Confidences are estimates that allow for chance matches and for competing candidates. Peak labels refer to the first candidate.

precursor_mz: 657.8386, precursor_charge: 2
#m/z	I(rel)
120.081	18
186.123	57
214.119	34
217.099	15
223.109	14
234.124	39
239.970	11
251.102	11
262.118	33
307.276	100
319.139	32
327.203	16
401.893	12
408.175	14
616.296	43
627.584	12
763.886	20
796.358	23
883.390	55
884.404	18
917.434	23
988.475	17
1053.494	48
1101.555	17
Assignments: 120.081 [F immonium], 186.123 [a2], 214.119 [b2], 327.203 [b3], 616.296 [y5], 917.434 [y8], 988.475 [y9], 1101.555 [y10]
Match: NVLAGPFPEENK - 90%
Modified residues: none; Formula: C59H91N15O19; Precursor mass error: +0.8 ppm; Residues whose order the peaks leave open: N1-V2, G5-F7, P8-K12

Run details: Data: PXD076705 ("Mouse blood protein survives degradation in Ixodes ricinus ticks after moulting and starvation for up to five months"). Source organism: Ixodes ricinus. The digestion used trypsin. The peptide ions were fragmented by HCD; the mass spectrometer was Q Exactive HF.